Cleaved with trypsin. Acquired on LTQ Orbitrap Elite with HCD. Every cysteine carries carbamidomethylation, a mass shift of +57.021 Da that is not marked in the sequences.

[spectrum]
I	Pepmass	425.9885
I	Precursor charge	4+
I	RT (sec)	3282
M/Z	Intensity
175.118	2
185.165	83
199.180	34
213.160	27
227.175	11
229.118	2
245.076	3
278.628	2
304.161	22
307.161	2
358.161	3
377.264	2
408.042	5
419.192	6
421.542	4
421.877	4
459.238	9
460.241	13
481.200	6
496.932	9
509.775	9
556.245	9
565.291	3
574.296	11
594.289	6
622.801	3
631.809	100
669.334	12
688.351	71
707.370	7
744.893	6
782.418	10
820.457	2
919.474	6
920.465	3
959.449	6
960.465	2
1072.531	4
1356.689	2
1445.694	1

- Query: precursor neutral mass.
  In daltons, 1699.925, from (m/z − 1.00728) × 4.

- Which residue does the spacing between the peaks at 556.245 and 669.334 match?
  The match is leucine or isoleucine (L/I): gap 113.089, residue mass 113.084.

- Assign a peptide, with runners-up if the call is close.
  LVIIDEVHLLHDER
Probability correct: 0.99

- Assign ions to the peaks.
  175.118 is y1, 304.161 is y2, 419.192 is y3, 556.245 is y4, 278.628 is y4++, 669.334 is y5, 782.418 is y6, 919.474 is y7, 460.241 is y7++, 307.161 is y7+++, 509.775 is y8++, 574.296 is y9++, 631.809 is y10++, 421.542 is y10+++, 688.351 is y11++, 459.238 is y11+++, 744.893 is y12++, 496.932 is y12+++, 213.160 is b2, 565.291 is y9-H2O++, 622.801 is y10-H2O++, 185.165 is a2, 199.180 is internal II-CO, 227.175 is internal II, 229.118 is internal ID, 245.076 is internal DE, 358.161 is internal IDE, 481.200 is internal DEVH, 421.877 is y10+++ iso1

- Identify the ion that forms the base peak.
  m/z 631.809 is identified as y10++, representing the last 10 residues (DEVHLLHDER), charge 2+.

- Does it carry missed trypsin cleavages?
  No missed cleavages.

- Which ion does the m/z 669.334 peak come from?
  m/z 669.334 corresponds to y5, i.e. the last 5 residues (LHDER), charge 1+.

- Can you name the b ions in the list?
  b2.